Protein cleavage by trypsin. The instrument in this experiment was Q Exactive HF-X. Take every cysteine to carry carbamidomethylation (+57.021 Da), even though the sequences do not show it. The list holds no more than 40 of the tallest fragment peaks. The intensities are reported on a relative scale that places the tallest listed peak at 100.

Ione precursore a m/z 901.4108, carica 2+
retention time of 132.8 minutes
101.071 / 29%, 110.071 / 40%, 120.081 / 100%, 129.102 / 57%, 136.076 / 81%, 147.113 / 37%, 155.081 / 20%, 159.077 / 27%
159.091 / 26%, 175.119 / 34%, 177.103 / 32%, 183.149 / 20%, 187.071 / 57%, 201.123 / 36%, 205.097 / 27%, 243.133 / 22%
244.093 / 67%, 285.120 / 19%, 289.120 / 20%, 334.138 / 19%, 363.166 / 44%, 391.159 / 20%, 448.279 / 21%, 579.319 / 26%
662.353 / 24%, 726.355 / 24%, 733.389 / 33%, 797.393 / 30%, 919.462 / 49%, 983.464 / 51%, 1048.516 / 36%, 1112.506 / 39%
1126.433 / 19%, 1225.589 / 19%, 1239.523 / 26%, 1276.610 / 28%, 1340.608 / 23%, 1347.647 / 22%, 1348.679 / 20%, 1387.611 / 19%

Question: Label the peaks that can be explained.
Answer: imm F at 120.08; y(1)-H2O at 129.10; y(1) at 147.11; a(2) at 159.08; imm W at 159.09; GF-CO internal at 177.10; b(2) at 187.07; GF internal at 205.10; LE internal at 243.13; b(3) at 244.09; EGF internal at 334.14; a(4) at 363.17; b(4) at 391.16; y(4) at 448.28; y(5) at 579.32; y(6)-CH4SO at 662.35; y(6) at 726.36; y(7)-CH4SO at 733.39; y(7) at 797.39; y(8) at 983.46; y(9)-CH4SO at 1048.52; y(9) at 1112.51; y(10) at 1225.59; y(11) at 1340.61

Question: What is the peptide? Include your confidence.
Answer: GEGFADLEWAM[Oxidation]MSTIK
Match confidence: 0.95

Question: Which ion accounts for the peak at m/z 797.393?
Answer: m/z 797.393, ion y(7), the last 7 residues (AMMSTIK), charge 1+.

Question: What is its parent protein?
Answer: Methenyltetrahydrofolate synthase domain-containing protein (DPMN_070751, A0A9D3Z3N2, Dreissena polymorpha), residues 191 to 206.